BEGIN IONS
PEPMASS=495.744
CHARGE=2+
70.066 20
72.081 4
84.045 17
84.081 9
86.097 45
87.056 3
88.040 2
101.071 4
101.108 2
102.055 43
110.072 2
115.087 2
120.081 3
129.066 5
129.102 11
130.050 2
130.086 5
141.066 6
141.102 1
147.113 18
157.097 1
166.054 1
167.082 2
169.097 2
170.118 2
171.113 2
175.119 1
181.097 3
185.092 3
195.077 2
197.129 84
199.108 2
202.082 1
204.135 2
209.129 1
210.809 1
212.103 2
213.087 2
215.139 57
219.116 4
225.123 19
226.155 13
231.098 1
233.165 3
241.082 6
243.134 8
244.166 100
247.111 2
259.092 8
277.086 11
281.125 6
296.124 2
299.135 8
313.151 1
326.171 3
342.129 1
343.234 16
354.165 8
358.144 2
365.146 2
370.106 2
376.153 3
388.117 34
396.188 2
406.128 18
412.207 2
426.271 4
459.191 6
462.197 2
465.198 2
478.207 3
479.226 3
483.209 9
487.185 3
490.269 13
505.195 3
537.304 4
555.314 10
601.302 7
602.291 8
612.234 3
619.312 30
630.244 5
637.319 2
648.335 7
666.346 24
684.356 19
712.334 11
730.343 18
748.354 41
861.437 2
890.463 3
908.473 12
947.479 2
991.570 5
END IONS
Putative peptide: ELEEM[+15.9949]VPK
ID confidence: 0.99
PTMs: oxidation on M5
Monoisotopic mass: 989.4739 Da
Matched intensity: 80%
Marked peaks:
244.166,y(2)
197.129,internal VP
215.139,a(2)
86.097,immonium L/I
102.055,a(1)
748.354,y(6)
388.117,internal EEM[+15.9949]-18
619.312,y(5)
70.066,immonium P
225.123,b(2)-18
684.356,y(6)-64
147.113,y(1)
406.128,internal EEM[+15.9949]
730.343,y(6)-18
84.045,immonium E-18
343.234,y(3)
226.155,y(2)-18
490.269,y(4)
129.102,y(1)-18
277.086,internal EM[+15.9949]
555.314,y(5)-64
84.081,immonium K-17
483.209,b(4)-18
259.092,internal EE
602.291,y(5)-17
243.134,b(2)
354.165,b(3)-18
601.302,y(5)-18
241.082,internal EE-18
630.244,b(5)-18
130.086,y(1)-17
426.271,y(4)-64
219.116,internal M[+15.9949]V-28
72.081,immonium V
505.195,internal EEM[+15.9949]V
376.153,internal EM[+15.9949]V
101.108,immonium K
861.437,y(7)
358.144,internal EM[+15.9949]V-18
247.111,internal M[+15.9949]V
231.098,internal EE-28

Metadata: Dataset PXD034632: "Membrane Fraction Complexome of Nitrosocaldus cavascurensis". The sample was taken from Candidatus Nitrosocaldus cavascurensis. Sample details: material: cell membrane fraction; medium: freshwater medium with 1 mM ammonium chloride and 1 mM pyruvate; setting: bioreactor batch culture at 68 °C, pH 7.0; extract: n-dodecyl-beta-D-maltoside solubilized membrane proteins, blue-native PAGE gel bands. Cleaved with trypsin. Note that the instrument was Q Exactive HF. Fragments with a clear isotope pattern were recalculated as singly charged ions.